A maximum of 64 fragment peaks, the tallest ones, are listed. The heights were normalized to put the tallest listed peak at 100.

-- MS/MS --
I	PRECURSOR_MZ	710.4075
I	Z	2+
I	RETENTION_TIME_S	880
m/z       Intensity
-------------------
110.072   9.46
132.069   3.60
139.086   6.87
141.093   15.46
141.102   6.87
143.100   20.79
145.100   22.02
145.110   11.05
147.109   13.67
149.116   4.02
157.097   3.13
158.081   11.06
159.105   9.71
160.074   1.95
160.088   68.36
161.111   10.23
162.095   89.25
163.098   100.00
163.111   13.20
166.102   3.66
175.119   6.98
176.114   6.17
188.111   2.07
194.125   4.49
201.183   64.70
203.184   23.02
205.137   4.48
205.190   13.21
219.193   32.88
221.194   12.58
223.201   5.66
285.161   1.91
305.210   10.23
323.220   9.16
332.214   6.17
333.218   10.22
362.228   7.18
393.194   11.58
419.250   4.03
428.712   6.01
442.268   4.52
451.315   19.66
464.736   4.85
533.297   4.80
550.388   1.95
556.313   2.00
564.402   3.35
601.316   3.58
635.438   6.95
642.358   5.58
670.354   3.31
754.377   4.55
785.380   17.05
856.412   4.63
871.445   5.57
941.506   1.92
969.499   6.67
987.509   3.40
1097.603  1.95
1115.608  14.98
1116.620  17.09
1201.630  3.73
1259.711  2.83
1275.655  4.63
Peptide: (itraq8)-GGGGHDALK(itraq8), 90%
Mods: an iTRAQ 8-plex tag on the N-terminus and an iTRAQ 8-plex tag on K9
Molecular formula: C47[13C]14H102N18[15N]2O18
Explained intensity: 15%
From protein: Fibrillin-1 (FBN1, P35555)
Taxon: Homo sapiens
Measured neutral mass: 1418.800 Da
Ions assigned: Imm-H (110.072), tag ion (305.210), b1 (362.228), b6^2+ (393.194), b2 (419.250), b7^2+ (428.712), y1 (451.315), b4 (533.297), y2 (564.402), y3 (635.438), a5 (642.358), b5 (670.354), b6 (785.380), b7 (856.412), a8 (941.506), b8 (969.499)

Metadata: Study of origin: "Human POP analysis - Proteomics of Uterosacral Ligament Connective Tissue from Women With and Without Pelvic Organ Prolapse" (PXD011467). Organism: Homo sapiens. Sample conditions: material: uterosacral ligament connective tissue. Peptides were produced with trypsin as the protease. The mass spectrometer was Q Exactive.